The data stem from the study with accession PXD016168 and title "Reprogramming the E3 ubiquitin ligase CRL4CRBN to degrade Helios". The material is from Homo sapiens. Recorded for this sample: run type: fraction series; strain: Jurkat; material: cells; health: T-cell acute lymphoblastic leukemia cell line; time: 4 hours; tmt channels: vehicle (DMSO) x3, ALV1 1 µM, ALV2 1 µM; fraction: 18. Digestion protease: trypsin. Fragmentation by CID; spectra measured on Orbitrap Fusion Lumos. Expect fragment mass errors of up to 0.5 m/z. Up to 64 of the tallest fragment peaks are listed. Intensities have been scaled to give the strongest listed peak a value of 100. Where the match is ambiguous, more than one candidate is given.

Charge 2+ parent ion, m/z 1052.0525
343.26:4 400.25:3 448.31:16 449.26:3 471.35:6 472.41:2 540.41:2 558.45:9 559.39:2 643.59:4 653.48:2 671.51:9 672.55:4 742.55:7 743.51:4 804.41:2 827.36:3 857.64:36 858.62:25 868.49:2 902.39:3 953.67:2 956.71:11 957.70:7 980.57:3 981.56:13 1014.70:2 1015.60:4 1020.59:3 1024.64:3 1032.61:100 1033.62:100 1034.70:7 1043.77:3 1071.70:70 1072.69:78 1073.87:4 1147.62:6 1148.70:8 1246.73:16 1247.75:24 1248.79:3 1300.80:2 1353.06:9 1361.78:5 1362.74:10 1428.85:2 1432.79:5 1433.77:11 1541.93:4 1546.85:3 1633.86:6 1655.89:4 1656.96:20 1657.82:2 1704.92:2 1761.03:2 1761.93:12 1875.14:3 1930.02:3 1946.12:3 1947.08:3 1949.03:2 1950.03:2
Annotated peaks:
  448.31 y4
  804.41 y7 +QLD
  1032.61 y9 +PM
  1147.62 y10 +D
  1246.73 y11 +V
  1361.78 y12 +D
  1432.79 y13 +A
  1761.03 y17
  400.25 b2 +[TMT6plex]-IG
  471.35 b3 +A
  558.45 b4 +S
  671.51 b5 +L
  742.55 b6 +A
  857.64 b7 +D
  956.71 b8 +V
  1071.70 b9 +D
  1655.89 b14
  1014.70 y9-H2O
  1015.60 y9-NH3
  540.41 b4-H2O
  653.48 b5-H2O
  643.59 a5
  449.26 y4 M+1
  472.41 b3 M+1
  559.39 b4 M+1
  672.55 b5 M+1
  743.51 b6 M+1
  858.62 b7 M+1
  957.70 b8 M+1
Proposed sequence: [TMT6plex]-IGASLADVDPMQLDSSVR
Reliability: confident
Modifications: a TMT 6/10/11-plex tag on the N-terminus
Molecular formula: C86[13C]4H152N23[15N]O31S
Bond coverage: 11 of 17
Species: Homo sapiens
Neutral mass: 2102.090 Da